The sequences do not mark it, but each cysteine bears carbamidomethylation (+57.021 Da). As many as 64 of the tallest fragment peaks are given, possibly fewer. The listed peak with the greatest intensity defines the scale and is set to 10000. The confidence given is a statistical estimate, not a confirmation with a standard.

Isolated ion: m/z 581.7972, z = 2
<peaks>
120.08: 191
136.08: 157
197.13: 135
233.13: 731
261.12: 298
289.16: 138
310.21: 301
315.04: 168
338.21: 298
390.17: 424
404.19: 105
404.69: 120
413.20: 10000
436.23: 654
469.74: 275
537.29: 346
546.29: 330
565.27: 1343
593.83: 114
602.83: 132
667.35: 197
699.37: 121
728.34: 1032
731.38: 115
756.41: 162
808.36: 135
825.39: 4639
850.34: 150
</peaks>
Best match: [-17.0265]-QIIPYEFNR
Est. probability: 99%
Modified residues: cyclisation to pyroglutamate on the N-terminus | Precursor mass error: -1.7 ppm | Explained intensity: 92% | Protein match: Receptor-type tyrosine-protein phosphatase alpha (PTPRA, P18433) | Protein positions: 566-574 | Residues whose order the peaks leave open: Q1-I2, N8-R9
Assignments: {"imm. F": 120.08, "imm. Y": 136.08, "a2": 197.13, "int. PY-CO": 233.13, "int. PY": 261.12, "y2": 289.16, "a3": 310.21, "b3": 338.21, "int. PYE": 390.17, "y6-H2O 2+": 404.19, "y6-NH3 2+": 404.69, "y6 2+": 413.20, "y3": 436.23, "y7 2+": 469.74, "y4": 565.27, "y5": 728.34, "y6-NH3": 808.36, "y6": 825.39}

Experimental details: Sample: Homo sapiens. The experiment used HCD for fragmentation.